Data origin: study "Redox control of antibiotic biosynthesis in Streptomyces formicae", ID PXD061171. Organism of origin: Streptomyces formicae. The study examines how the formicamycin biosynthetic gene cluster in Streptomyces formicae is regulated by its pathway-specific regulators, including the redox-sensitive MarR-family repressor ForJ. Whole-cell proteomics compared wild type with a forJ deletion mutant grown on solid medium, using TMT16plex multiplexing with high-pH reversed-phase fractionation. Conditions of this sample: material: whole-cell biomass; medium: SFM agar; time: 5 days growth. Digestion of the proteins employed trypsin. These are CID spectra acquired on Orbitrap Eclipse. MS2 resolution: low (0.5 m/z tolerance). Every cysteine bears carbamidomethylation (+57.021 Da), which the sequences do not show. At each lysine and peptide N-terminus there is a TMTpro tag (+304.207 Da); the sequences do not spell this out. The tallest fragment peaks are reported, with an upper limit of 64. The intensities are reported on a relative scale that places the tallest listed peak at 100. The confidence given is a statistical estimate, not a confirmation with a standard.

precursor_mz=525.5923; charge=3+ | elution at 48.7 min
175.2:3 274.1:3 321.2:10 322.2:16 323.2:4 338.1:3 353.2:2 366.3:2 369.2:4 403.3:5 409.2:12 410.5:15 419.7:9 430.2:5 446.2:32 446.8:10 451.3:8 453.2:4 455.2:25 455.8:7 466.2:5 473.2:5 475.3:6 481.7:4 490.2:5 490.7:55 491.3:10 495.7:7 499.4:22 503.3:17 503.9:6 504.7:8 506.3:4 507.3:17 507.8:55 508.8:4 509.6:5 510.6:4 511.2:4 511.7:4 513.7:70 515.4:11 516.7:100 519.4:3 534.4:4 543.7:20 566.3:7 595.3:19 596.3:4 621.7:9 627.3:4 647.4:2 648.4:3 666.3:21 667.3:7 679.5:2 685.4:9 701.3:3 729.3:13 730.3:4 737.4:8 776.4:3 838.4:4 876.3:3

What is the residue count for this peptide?
The peptide is 12 residues long.

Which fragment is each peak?
175.2 -> y1 | 322.2 -> y2 | 409.2 -> y3 | 595.3 -> y5 | 666.3 -> y6 | 419.7 -> y8++ | 455.2 -> b6++ | 490.7 -> b7++ | 627.3 -> b10++ | 506.3 -> y4-H2O | 507.3 -> y4-NH3 | 503.3 -> b2-H2O | 446.2 -> b6-H2O++ | 737.4 -> y7 or b4 | 596.3 -> y5 M+1 | 667.3 -> y6 M+1

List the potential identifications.
TDESTAAADSFR (0.99)

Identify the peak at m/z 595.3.
m/z 595.3, ion y5, the last 5 residues (ADSFR), charge 1+.